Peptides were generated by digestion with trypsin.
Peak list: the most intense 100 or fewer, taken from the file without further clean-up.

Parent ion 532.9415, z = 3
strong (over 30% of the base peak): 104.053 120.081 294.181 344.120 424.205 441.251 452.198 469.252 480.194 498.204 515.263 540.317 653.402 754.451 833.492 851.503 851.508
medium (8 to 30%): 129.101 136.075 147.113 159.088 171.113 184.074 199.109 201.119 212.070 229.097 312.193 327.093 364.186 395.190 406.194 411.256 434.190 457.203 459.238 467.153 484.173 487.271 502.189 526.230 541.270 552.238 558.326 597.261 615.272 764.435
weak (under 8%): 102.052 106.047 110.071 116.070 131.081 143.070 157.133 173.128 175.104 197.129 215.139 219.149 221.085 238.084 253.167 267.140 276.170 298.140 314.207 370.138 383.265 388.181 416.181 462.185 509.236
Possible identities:
* NNDISAMPTLVFFK: near certain
Molecular formula: C73H113N17O21S; Mass error: +0.6 ppm; Share of listed intensity explained: 50%; Bonds covered: 11 of 13; Order not shown by the fragments: S5-A6
Marked peaks: imm. M at 104.053, imm. F at 120.081, y1-H2O at 129.101, y1 at 147.113, internal PT-CO at 171.113, internal TL-H2O at 197.129, internal PT at 199.109, b2-NH3 at 212.070, internal TL at 215.139, b2 at 229.097, y2-H2O at 276.170, y2 at 294.181, internal PTL at 312.193, internal TLV at 314.207, b3-NH3 at 327.093, b3 at 344.120, y3 at 441.251, b4 at 457.203, b5-H2O at 526.230, y4 at 540.317, internal PTLVF at 558.326, b6-H2O at 597.261, b6 at 615.272, y5 at 653.402, y6 at 754.451, y7-H2O at 833.492, y7 at 851.503